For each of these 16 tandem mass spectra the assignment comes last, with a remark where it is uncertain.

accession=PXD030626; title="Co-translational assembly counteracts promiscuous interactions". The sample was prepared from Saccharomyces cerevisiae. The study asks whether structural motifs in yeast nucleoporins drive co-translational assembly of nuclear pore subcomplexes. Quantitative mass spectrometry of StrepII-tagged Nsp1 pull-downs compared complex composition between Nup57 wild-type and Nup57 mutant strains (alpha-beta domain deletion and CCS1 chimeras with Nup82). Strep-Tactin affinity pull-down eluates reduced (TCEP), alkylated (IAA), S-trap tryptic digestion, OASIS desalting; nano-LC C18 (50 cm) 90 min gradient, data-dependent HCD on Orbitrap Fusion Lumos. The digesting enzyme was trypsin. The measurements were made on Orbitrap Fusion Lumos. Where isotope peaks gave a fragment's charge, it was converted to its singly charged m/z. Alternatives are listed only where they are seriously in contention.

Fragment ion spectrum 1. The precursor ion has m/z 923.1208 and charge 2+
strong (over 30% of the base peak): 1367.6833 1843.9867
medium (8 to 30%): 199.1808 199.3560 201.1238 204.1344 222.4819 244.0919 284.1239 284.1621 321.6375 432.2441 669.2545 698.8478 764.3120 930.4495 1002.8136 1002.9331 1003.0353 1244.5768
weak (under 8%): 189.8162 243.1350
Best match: no reliable match

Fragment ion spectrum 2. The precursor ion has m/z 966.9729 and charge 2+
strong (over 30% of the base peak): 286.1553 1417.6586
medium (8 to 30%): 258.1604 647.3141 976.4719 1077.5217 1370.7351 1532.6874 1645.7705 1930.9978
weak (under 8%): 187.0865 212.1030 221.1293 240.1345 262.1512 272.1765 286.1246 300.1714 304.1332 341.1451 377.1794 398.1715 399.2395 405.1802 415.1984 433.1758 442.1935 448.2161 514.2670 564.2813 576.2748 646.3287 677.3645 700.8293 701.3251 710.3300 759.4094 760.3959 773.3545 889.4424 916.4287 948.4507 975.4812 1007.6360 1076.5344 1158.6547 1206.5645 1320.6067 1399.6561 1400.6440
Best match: no peptide assigned

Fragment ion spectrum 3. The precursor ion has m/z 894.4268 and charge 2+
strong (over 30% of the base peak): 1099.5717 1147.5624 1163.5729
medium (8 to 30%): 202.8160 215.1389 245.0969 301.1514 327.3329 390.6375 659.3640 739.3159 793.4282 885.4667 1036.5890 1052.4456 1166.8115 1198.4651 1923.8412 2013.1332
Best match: no peptide assigned

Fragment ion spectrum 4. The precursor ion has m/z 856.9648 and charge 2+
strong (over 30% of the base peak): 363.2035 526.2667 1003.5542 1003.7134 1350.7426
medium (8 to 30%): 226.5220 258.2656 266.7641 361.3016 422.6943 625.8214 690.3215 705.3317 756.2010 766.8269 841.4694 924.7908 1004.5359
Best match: no reliable match

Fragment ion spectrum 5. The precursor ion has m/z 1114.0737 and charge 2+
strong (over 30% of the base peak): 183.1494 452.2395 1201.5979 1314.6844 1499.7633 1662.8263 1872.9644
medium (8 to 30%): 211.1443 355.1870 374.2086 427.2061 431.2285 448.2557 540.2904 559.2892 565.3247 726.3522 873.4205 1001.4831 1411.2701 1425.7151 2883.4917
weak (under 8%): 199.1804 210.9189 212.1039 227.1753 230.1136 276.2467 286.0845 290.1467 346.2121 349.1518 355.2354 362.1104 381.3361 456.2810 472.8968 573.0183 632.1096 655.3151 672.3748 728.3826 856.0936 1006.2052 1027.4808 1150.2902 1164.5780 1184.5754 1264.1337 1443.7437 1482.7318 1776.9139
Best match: not identified

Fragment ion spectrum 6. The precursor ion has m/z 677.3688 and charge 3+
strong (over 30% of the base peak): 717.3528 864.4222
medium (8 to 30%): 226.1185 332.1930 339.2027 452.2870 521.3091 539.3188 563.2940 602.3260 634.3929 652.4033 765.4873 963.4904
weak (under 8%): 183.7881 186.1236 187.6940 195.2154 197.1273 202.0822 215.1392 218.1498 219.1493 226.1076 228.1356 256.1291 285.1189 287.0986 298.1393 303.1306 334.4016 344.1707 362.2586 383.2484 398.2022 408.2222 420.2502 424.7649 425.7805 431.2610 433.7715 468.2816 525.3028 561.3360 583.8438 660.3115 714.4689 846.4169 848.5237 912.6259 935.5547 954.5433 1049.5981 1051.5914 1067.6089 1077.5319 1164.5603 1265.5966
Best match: unknown

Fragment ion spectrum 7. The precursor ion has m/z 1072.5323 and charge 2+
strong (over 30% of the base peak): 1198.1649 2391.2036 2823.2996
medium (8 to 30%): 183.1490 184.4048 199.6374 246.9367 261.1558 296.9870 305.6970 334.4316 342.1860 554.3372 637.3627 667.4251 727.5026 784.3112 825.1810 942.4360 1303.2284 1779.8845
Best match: none found

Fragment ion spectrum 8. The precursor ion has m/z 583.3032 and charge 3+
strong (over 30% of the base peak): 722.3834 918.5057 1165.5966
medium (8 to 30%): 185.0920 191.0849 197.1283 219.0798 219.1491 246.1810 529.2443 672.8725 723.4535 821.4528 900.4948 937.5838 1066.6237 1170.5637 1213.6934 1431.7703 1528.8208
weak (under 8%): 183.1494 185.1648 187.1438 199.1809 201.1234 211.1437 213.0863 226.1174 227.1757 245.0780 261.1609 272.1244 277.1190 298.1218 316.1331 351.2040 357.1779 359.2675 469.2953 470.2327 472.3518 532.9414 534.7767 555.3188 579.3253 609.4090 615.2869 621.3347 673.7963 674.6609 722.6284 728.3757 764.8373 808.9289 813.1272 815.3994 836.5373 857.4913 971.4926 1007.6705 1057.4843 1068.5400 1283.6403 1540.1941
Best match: no reliable match

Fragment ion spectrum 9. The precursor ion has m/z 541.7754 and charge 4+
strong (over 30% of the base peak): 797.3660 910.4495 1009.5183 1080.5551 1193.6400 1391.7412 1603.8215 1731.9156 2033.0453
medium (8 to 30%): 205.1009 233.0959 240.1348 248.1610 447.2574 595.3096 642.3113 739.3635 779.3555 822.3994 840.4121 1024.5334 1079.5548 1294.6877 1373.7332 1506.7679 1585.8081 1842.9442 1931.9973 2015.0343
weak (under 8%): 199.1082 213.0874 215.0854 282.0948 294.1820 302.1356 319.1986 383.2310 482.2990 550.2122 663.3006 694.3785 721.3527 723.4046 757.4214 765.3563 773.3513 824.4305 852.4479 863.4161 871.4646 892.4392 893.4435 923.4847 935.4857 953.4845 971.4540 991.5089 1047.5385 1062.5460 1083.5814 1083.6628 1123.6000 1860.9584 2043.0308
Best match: unknown

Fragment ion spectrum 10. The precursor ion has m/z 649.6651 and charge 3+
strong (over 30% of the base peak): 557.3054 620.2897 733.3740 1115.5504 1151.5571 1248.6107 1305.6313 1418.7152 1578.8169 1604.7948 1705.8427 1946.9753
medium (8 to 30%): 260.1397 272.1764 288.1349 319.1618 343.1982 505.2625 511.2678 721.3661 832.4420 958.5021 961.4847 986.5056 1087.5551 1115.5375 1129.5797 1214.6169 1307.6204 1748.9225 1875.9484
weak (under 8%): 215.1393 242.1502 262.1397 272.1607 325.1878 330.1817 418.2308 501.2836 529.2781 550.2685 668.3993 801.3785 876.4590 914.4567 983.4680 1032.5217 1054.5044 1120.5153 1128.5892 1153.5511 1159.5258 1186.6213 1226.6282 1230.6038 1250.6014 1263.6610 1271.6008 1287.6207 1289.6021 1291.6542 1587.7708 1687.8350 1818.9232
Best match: none found

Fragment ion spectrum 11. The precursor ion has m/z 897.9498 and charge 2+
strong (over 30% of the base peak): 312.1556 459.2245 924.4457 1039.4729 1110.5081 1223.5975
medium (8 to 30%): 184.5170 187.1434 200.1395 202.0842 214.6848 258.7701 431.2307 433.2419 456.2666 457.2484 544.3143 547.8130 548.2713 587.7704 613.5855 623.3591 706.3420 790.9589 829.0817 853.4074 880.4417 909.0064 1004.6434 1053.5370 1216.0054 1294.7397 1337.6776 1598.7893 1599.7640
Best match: unassigned

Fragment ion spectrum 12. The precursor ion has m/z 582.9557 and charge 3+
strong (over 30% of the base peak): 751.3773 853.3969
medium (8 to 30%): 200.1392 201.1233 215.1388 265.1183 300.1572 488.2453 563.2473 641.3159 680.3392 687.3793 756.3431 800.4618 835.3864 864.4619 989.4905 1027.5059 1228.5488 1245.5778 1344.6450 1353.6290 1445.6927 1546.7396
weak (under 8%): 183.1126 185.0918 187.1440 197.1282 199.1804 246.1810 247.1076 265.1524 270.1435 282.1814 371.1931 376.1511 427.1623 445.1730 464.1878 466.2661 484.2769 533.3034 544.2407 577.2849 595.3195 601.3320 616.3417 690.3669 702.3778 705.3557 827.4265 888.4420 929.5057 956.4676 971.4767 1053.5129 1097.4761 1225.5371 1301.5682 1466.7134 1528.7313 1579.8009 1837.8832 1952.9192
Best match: unassigned

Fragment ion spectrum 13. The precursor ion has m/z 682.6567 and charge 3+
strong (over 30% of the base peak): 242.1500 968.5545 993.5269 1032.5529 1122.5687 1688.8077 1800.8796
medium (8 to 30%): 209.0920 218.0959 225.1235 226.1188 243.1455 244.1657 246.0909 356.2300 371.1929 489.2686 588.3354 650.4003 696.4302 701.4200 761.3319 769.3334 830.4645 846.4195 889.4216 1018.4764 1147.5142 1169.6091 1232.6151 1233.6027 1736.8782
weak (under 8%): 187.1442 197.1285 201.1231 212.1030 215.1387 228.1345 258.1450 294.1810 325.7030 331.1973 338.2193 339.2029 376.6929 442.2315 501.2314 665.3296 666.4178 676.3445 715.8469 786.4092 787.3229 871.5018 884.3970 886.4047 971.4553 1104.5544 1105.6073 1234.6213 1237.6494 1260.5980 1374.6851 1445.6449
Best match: NMGGDSAIMHPSQM(ox)VISVR
Estimated confidence: tentative, 60%
Assignments: 218.0959 a2, 246.0909 b2, 786.4092 y14^2+, 830.4645 y7-18, 871.5018 y8-64, 968.5545 y9-64, 1032.5529 y9, 1105.6073 y10-64, 1169.6091 y10, 1736.8782 y17-64, 1800.8796 y17

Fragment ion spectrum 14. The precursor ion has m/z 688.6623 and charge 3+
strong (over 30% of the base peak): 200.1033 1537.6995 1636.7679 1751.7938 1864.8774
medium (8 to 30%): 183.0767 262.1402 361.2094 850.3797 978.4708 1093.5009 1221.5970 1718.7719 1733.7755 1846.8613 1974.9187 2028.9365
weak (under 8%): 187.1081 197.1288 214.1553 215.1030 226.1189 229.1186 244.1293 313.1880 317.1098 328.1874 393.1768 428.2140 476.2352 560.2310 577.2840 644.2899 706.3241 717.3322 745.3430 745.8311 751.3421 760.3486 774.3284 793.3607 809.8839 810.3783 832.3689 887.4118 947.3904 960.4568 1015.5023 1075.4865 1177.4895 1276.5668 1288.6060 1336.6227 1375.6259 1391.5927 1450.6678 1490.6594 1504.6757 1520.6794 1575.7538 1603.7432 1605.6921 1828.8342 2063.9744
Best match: AQLDVSNDKDKGSETDVDK
Estimated confidence: confident, 99%
Theoretical neutral mass: 2062.9655 Da | Matched intensity: 85% | Species: Saccharomyces cerevisiae
Assignments: 183.0767 b2-17, 187.1081 internal VS, 200.1033 b2, 215.1030 internal DV, 229.1186 internal LD, 244.1293 y2-18, 262.1402 y2, 313.1880 b3, 317.1098 internal SND, 328.1874 internal LDV, 361.2094 y3, 428.2140 b4, 476.2352 y4, 577.2840 y5, 706.3241 y6, 760.3486 y14-18^2+, 793.3607 y7, 809.8839 y15-18^2+, 810.3783 y15-17^2+, 832.3689 y8-18, 850.3797 y8, 960.4568 y9-18, 978.4708 y9, 1075.4865 y10-18, 1093.5009 y10, 1221.5970 y11, 1336.6227 y12, 1450.6678 y13, 1520.6794 y14-17, 1537.6995 y14, 1636.7679 y15, 1733.7755 y16-18, 1751.7938 y16, 1846.8613 y17-18, 1864.8774 y17, 1974.9187 y18-18, 2063.9744 precursor

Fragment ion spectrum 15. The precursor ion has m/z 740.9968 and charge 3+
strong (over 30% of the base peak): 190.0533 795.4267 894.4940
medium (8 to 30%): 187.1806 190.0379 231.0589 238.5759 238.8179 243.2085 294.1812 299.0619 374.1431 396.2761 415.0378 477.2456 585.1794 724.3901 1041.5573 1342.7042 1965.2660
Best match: (ac)-M(ox)QQDDDFQNFVATLESFK
Estimated confidence: fairly confident, 90%
Theoretical neutral mass: 2219.9681 Da | Matched intensity: 58% | Species: Saccharomyces cerevisiae
Assignments: 190.0533 b1, 294.1812 y2, 724.3901 y6, 795.4267 y7, 894.4940 y8, 1041.5573 y9

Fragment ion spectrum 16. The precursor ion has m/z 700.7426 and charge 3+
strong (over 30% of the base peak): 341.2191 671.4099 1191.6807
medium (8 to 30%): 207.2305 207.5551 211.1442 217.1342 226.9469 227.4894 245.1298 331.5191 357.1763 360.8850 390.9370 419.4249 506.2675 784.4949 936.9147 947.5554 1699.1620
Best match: LINILQDVPFYLPVNLTK
Estimated confidence: fairly confident, 90%
Theoretical neutral mass: 2099.2031 Da | Matched intensity: 62% | Species: Saccharomyces cerevisiae
Assignments: 211.1442 internal LP, 217.1342 internal PF-28, 245.1298 internal PF, 341.2191 b3, 357.1763 internal LQD, 671.4099 y6, 784.4949 y7, 947.5554 y8, 1191.6807 y10